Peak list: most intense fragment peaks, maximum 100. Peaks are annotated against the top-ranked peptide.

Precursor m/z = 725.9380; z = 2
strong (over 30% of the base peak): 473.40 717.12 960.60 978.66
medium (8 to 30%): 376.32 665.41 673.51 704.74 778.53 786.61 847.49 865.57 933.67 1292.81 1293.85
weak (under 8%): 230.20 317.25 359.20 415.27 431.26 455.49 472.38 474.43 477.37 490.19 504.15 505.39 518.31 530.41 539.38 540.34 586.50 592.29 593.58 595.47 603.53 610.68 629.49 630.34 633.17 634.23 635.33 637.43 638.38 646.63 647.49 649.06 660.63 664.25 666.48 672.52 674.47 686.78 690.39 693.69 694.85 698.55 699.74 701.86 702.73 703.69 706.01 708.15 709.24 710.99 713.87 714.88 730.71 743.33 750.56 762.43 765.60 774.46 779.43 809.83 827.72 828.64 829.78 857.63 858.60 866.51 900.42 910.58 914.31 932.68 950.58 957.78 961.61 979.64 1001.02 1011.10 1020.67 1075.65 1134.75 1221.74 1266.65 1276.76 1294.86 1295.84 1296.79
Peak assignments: 376.32 y1, 473.40 y2, 586.50 y3, 673.51 y4, 786.61 y5, 933.67 y6, 1020.67 y7, 1134.75 y8, 317.25 b1, 431.26 b2, 518.31 b3, 665.41 b4, 778.53 b5, 865.57 b6, 978.66 b7, 1075.65 b8, 647.49 b4-H2O, 847.49 b6-H2O, 960.60 b7-H2O, 637.43 a4, 950.58 a7, 717.12 precursor-H2O²⁺, 474.43 y2 iso1, 666.48 b4 iso1, 674.47 y4 iso1, 779.43 b5 iso1, 866.51 b6 iso1, 979.64 b7 iso1
Potential peptides: {"[TMT6plex]-SNSFISIPK[TMT6plex]": "high, 99%"}
Monoisotopic mass: 1449.8597 Da
Bonds covered: 8 of 8
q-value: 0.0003
From protein: Ankyrin repeat domain-containing protein 11 (ANKRD11, Q6UB99)
Location: 377-385

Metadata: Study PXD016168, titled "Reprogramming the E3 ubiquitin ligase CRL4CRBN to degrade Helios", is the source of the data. The biological material was derived from Homo sapiens. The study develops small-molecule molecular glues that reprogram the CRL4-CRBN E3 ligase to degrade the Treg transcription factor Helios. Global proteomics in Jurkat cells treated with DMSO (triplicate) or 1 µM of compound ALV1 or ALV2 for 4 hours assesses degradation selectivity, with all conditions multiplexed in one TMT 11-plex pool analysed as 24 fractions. The sample: run type: fraction series; strain: Jurkat; material: cells; health: T-cell acute lymphoblastic leukemia cell line; time: 4 hours; tmt channels: vehicle (DMSO) x3, ALV1 1 µM, ALV2 1 µM; fraction: 13. Protease for the digest: trypsin. Recorded with CID fragmentation (instrument: Orbitrap Fusion Lumos). MS2 resolution: low (0.5 m/z tolerance).